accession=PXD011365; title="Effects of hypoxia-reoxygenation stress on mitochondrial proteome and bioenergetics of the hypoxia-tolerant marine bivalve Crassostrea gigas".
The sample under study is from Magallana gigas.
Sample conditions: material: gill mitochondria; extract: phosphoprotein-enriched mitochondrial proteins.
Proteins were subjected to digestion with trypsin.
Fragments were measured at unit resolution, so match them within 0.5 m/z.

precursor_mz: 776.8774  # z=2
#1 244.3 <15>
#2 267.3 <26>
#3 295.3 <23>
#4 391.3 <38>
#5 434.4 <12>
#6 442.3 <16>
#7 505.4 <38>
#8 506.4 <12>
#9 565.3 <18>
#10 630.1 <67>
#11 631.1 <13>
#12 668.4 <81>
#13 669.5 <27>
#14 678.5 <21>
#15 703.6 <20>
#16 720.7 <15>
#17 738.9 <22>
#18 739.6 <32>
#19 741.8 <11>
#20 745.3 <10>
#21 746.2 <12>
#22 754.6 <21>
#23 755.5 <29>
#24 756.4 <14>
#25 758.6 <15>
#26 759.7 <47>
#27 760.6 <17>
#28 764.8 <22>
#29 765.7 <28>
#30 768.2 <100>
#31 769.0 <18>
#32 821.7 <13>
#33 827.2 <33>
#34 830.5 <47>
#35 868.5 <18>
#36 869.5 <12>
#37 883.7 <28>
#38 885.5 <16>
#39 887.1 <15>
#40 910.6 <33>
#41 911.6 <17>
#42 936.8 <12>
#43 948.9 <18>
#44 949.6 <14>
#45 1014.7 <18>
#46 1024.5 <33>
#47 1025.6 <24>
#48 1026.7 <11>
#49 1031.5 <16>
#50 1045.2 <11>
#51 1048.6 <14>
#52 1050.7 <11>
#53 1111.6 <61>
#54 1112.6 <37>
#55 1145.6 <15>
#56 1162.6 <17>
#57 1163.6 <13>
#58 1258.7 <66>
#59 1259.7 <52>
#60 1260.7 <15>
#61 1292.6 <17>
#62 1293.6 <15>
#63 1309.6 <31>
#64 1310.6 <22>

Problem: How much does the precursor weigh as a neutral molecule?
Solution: First m/z − 1.00728, then × 2: 1551.740 Da.

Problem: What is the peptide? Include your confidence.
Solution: FFFSNELYNFPK (99%)

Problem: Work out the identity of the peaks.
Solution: 244.3 is y2; 391.3 is y3; 505.4 is y4; 668.4 is y5; 910.6 is y7; 1024.5 is y8; 1111.6 is y9; 1258.7 is y10; 630.1 is y10++; 703.6 is y11++; 295.3 is b2; 442.3 is b3; 885.5 is b7; 1048.6 is b8; 1162.6 is b9; 1309.6 is b10; 755.5 is b6-NH3; 868.5 is b7-NH3; 1031.5 is b8-NH3; 1145.6 is b9-NH3; 1292.6 is b10-NH3; 267.3 is a2; 768.2 is precursor-H2O++; 506.4 is y4 iso1; 669.5 is y5 iso1; 756.4 is b6-NH3 iso1; 869.5 is b7-NH3 iso1; 911.6 is y7 iso1; 1025.6 is y8 iso1; 1112.6 is y9 iso1; 1163.6 is b9 iso1; 1259.7 is y10 iso1; 1293.6 is b10-NH3 iso1; 1310.6 is b10 iso1